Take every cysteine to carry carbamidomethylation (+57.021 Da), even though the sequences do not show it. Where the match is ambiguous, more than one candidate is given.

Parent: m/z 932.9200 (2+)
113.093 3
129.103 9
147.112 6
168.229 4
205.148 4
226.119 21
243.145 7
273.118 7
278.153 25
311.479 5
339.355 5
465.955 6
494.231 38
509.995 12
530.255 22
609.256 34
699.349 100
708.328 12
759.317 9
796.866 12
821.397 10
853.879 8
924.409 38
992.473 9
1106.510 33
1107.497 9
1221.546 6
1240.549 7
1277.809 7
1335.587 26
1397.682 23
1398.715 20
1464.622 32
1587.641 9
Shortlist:
1. SANKENDNGNLVDSEMK, probability 0.99
Modifications: none
Molecular formula: C73H121N23O32S
Calculated monoisotopic mass: 1863.8269 Da
Share of listed intensity explained: 60%
Taxon: Homo sapiens
Observed mass: 1863.825 Da
Residues the ladder does not order: S1-A2, G9-N10, S14-E15
Identified fragments:
ion	m/z
y1 +K	147.112
y2 +M	278.153
y4 +SE	494.231
y5 +D	609.256
y6 +V	708.328
y7 +L	821.397
y9 +GN	992.473
y10 +N	1106.510
y11 +D	1221.546
y12 +N	1335.587
y13 +E	1464.622
y14++ +K	796.866
y15++ +N	853.879
b3 +SAN	273.118
b5 +KE	530.255
b7 +ND	759.317
y1-H2O	129.103
precursor-NH3++	924.409
internal-NK	243.145

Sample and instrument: organism=Homo sapiens. Fragmentation used: HCD.